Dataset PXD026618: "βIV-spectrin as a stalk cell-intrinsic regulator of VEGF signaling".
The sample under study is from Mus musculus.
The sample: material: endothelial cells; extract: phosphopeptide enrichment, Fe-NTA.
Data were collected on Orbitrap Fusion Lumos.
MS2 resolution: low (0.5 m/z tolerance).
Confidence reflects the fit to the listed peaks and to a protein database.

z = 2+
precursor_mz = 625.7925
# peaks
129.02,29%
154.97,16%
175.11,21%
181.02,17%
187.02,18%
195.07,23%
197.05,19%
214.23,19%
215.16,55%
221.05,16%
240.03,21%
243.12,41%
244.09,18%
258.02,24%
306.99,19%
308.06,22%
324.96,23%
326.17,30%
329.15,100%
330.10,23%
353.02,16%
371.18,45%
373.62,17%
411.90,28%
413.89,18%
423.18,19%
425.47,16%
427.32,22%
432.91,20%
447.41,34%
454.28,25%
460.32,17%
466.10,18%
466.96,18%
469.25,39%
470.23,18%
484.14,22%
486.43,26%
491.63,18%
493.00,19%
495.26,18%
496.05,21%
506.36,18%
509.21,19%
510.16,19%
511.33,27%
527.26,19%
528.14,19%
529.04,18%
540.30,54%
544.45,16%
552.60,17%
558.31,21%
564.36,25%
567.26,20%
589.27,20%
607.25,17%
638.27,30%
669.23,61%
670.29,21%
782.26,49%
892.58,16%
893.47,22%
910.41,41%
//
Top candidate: IEQIEAGT[Phospho]PGR
Certainty: 99%
Competing matches: none
Calculated mass: 1249.5704 Da
Precursor mass error: +0.1 ppm
Matched intensity: 35%
Bond coverage: 8 of 10
Protein: Thioredoxin reductase 1, cytoplasmic (Txnrd1, Q9JMH6)
Measured neutral mass: 1249.570 Da
Order not shown by the fragments: I1-E2, P9-G10
Ion assignments: y1 (175.11); y3 (329.15); y4 (510.16); y5 (567.26); y6 (638.27); b2 (243.12); b3 (371.18); b4 (484.14); y5-H3PO4 (469.25); y6-H3PO4 (540.30); y7-H3PO4 (669.23); y9-H3PO4 (910.41); a2 (215.16); y7-H3PO4 13C (670.29)